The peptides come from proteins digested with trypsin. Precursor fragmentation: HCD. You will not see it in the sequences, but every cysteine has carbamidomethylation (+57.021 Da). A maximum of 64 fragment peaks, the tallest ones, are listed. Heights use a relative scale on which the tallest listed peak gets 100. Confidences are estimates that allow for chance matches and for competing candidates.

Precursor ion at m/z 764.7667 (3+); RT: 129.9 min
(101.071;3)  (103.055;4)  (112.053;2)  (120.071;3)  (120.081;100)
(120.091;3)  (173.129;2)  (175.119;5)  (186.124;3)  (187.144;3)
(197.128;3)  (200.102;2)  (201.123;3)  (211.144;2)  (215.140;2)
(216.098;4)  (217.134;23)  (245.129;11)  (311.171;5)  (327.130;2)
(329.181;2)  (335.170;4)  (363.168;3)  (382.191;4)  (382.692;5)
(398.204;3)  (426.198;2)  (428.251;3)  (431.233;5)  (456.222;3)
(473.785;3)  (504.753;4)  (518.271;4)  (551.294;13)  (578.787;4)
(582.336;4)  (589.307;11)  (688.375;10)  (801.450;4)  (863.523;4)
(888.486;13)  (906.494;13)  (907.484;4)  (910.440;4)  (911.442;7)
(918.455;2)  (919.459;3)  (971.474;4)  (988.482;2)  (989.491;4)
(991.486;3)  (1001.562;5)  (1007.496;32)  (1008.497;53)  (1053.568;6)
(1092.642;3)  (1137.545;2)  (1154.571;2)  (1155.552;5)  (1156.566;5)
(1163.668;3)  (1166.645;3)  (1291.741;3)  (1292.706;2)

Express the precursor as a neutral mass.
Result 2291.278 Da; calc: (m/z − 1.00728) × 3.

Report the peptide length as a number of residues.
Residues: 23.

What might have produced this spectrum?
LPLPSIELTQAQISLVASGAGAR 99%

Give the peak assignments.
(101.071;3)[immonium Q]  (103.055;4)[unassigned]  (112.053;2)[unassigned]  (120.071;3)[unassigned]  (120.081;100)[unassigned]
(120.091;3)[unassigned]  (173.129;2)[unassigned]  (175.119;5)[y1]  (186.124;3)[unassigned]  (187.144;3)[unassigned]
(197.128;3)[unassigned]  (200.102;2)[unassigned]  (201.123;3)[unassigned]  (211.144;2)[b2]  (215.140;2)[unassigned]
(216.098;4)[unassigned]  (217.134;23)[unassigned]  (245.129;11)[unassigned]  (311.171;5)[unassigned]  (327.130;2)[unassigned]
(329.181;2)[unassigned]  (335.170;4)[unassigned]  (363.168;3)[unassigned]  (382.191;4)[unassigned]  (382.692;5)[unassigned]
(398.204;3)[unassigned]  (426.198;2)[unassigned]  (428.251;3)[unassigned]  (431.233;5)[y5]  (456.222;3)[unassigned]
(473.785;3)[unassigned]  (504.753;4)[unassigned]  (518.271;4)[y6]  (551.294;13)[unassigned]  (578.787;4)[unassigned]
(582.336;4)[unassigned]  (589.307;11)[y7]  (688.375;10)[y8]  (801.450;4)[y9]  (863.523;4)[b8]
(888.486;13)[y10]  (906.494;13)[unassigned]  (907.484;4)[unassigned]  (910.440;4)[unassigned]  (911.442;7)[unassigned]
(918.455;2)[unassigned]  (919.459;3)[unassigned]  (971.474;4)[unassigned]  (988.482;2)[unassigned]  (989.491;4)[unassigned]
(991.486;3)[unassigned]  (1001.562;5)[y11]  (1007.496;32)[unassigned]  (1008.497;53)[unassigned]  (1053.568;6)[unassigned]
(1092.642;3)[b10]  (1137.545;2)[unassigned]  (1154.571;2)[unassigned]  (1155.552;5)[unassigned]  (1156.566;5)[unassigned]
(1163.668;3)[b11]  (1166.645;3)[unassigned]  (1291.741;3)[b12]  (1292.706;2)[unassigned]

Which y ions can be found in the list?
y1, y5, y6, y7, y8, y9, y10 and y11.

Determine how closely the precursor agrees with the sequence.
-2.9 ppm, based on a calculated m/z of 764.7689.

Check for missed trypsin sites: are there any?
No missed cleavages.